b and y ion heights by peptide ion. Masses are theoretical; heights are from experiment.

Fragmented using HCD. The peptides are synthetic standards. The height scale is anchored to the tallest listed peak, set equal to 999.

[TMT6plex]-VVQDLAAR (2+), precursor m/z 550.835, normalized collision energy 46
175.119:729 y1
246.156:80 y2
317.193:80 y3
329.239:450 b1
428.307:300 b2
430.277:649 y4
545.304:70 y5
556.366:150 b3
671.393:999 b4
673.363:50 y6
772.431:120 y7
784.477:130 b5
855.514:40 b6

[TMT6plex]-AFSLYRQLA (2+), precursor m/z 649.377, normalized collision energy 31
301.207:599 b1
448.276:200 b2
484.282:999 b6^2
535.308:200 b3
548.311:400 b7^2
604.853:599 b8^2
648.392:799 b4
811.455:400 b5
850.478:200 y7

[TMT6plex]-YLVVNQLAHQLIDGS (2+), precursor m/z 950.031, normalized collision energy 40
393.234:410 b1
506.318:609 b2
605.386:999 b3
634.372:210 b9^2
698.401:230 b10^2
704.454:709 b4
754.943:40 b11^2
769.384:30 y7
818.497:400 b5
946.556:639 b6
1059.640:400 b7
1130.677:480 b8

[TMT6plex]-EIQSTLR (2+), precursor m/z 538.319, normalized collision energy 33
175.119:999 y1
288.203:90 y2
359.213:430 b1
472.297:130 b2
476.283:40 y4
600.355:270 b3
604.341:120 y5
687.387:150 b4
717.425:270 y6
788.435:450 b5
901.519:290 b6

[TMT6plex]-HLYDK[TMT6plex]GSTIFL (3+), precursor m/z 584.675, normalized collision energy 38
132.102:200 y1
279.170:430 y2
322.192:80 b3^2
367.229:300 b1
379.705:80 b4^2
480.313:230 b2
558.334:180 b5^2
586.845:140 b6^2
630.361:260 b7^2
643.377:60 b3
680.885:999 b8^2
737.427:390 b9^2
758.403:120 b4
810.961:80 b10^2